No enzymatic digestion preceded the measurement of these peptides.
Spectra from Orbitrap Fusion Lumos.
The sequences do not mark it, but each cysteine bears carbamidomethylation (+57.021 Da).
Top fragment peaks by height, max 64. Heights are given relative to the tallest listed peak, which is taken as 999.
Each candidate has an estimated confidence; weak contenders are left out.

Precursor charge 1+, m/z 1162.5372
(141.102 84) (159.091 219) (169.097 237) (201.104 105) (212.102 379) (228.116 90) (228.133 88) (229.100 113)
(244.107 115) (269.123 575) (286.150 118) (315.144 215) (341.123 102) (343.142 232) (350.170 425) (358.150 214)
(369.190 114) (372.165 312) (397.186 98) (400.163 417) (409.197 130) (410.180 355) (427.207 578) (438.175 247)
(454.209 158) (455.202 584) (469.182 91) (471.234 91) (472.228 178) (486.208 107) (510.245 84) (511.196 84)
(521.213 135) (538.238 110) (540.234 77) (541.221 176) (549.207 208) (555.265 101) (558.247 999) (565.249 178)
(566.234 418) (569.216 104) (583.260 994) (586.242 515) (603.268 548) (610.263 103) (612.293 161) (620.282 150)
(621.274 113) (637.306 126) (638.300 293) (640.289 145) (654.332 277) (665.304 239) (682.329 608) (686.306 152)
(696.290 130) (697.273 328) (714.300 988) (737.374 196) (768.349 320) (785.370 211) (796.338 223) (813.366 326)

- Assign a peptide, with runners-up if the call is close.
  MPNGWQVPAY
Posterior probability: 99%

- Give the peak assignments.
  159.09 imm. W, 201.10 a2, 229.10 b2, 269.12 int. PNG, 315.14 a3, 343.14 b3, 350.17 y3, 358.15 int. NGW, 372.17 int. GWQ, 400.16 b4, 455.20 int. PNGW, 471.23 int. GWQV, 486.21 int. NGWQ, 558.25 a5, 569.22 b5-NH3, 583.26 int. PNGWQ, 586.24 b5, 682.33 int. PNGWQV, 686.31 a6, 696.29 b6-H2O, 697.27 b6-NH3, 714.30 b6, 785.37 a7, 796.34 b7-NH3, 813.37 b7

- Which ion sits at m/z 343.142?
  The peak at m/z 343.142 is b3: the first 3 residues (MPN), charge 1+.